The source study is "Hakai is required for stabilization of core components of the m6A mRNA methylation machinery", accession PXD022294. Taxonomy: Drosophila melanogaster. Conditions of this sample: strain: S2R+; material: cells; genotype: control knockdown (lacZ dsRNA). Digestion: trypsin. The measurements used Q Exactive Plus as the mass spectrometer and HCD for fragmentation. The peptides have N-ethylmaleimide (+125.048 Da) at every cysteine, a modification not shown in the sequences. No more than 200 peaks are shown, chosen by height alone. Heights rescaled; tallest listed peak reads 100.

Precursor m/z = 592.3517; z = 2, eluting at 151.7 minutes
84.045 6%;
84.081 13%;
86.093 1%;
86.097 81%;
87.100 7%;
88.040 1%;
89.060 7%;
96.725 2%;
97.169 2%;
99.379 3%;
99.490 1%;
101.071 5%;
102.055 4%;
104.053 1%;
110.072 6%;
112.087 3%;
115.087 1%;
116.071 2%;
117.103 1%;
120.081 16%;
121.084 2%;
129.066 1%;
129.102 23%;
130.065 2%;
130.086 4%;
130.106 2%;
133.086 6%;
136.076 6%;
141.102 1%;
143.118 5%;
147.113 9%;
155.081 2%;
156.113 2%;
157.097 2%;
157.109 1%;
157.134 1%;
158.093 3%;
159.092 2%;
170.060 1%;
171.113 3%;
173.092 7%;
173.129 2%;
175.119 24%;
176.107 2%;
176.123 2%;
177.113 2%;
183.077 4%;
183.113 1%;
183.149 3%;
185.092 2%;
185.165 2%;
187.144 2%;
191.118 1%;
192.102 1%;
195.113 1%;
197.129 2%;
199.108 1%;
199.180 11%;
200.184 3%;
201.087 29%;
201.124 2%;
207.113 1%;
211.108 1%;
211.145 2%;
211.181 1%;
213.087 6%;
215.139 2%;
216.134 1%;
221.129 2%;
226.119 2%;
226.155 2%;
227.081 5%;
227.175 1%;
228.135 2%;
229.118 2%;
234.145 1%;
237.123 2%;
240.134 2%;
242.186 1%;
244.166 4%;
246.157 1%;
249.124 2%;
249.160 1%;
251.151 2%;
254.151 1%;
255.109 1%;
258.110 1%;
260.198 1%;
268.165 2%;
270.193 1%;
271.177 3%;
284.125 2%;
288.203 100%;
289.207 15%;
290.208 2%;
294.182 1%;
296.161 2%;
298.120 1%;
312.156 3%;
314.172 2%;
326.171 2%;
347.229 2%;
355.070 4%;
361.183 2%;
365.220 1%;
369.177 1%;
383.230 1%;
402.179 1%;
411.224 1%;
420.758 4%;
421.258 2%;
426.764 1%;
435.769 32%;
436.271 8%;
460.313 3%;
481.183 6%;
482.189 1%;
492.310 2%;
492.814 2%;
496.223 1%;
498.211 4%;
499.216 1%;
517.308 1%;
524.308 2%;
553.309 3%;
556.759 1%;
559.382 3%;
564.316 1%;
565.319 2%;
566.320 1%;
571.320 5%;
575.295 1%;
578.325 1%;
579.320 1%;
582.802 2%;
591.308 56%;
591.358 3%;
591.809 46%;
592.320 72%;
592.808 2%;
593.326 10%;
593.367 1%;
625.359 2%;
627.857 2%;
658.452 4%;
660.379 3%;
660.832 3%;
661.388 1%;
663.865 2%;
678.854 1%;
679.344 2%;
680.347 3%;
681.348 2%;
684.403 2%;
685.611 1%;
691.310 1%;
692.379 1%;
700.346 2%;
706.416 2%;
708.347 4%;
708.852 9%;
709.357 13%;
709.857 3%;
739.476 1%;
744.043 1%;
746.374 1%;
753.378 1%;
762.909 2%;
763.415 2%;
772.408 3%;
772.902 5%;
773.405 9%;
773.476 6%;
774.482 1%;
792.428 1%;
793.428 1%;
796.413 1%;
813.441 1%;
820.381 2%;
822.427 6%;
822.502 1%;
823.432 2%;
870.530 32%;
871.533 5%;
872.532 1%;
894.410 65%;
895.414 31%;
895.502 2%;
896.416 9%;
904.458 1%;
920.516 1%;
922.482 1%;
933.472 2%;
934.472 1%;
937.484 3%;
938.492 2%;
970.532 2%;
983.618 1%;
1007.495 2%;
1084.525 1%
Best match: EALPDVVLTVK
How sure: 0.99
Theoretical neutral mass: 1182.6860 Da
Precursor mass error: +2.4 ppm
Matched intensity: 28%
Bond coverage: 8 of 10
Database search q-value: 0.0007
Protein's organism: Drosophila melanogaster
Residues the ladder does not order: E1-A2, T9-V10
Ions assigned:
imm. L/I: 86.10
y8²⁺: 435.77
y8: 870.53
b2: 201.09
y1-H2O: 129.10
imm. K-NH3: 84.08
y1: 147.11
y8²⁺ 13C: 436.27
a2: 173.09
imm. L/I 13C: 87.10
imm. E-H2O: 84.05
y7: 773.48
y8 13C: 871.53
y1-NH3: 130.09
b2-H2O: 183.08
a1: 102.06
y6: 658.45
int. PDV: 312.16
y5: 559.38
y4: 460.31
int. PDVVL: 524.31
y3: 347.23
b3-H2O: 296.16
int. LPD: 326.17
y9²⁺ 13C: 492.81
y9²⁺: 492.31
int. PDVVLT: 625.36
y1-H2O 13C: 130.11
b3: 314.17
b9-H2O: 920.52
y9: 983.62
y8 13C2: 872.53
imm. D: 88.04
y8-H2O²⁺: 426.76
y7 13C: 774.48
a4: 383.23
b4: 411.22